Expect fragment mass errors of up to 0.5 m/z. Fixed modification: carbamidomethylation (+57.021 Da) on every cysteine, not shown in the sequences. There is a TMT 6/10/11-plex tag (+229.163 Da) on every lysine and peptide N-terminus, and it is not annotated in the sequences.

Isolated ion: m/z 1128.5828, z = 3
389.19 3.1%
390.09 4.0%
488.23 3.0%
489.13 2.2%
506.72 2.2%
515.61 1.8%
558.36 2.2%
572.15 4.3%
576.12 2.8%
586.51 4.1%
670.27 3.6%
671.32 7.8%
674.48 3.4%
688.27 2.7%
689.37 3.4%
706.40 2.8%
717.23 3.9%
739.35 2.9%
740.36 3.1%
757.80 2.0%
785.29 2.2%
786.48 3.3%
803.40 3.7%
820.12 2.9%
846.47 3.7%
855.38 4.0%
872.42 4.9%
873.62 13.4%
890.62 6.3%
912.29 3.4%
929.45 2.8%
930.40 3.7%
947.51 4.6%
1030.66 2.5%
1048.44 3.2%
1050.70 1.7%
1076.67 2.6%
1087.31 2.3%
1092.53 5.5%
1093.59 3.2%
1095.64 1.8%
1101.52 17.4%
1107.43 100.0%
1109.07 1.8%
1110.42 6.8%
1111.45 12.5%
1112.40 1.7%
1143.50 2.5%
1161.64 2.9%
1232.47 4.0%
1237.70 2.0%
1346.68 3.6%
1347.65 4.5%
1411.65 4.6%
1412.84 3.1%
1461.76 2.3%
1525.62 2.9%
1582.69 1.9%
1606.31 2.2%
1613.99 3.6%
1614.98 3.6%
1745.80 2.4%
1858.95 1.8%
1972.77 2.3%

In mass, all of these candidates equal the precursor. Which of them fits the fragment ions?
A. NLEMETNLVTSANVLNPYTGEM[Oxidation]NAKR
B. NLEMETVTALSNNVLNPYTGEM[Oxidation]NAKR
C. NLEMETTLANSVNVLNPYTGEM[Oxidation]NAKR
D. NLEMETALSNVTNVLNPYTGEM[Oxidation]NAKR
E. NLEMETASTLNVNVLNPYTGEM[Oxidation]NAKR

C: NLEMETTLANSVNVLNPYTGEM[Oxidation]NAKR.

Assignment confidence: very strong
Explained peaks: 558.36 a(3) | 689.37 a(4) | 706.40 y(10)²⁺ | 820.12 y(12)²⁺ | 873.62 b(14)²⁺ | 929.45 b(6)-H2O | 947.51 b(6) | 1048.44 b(7) | 1076.67 y(17)²⁺ | 1143.50 b(8)-H2O | 1161.64 b(8) | 1232.47 b(9) | 1346.68 b(10) | 1411.65 y(10) | 1412.84 y(10) iso1 | 1525.62 y(11) | 1745.80 b(14) | 1858.95 b(15)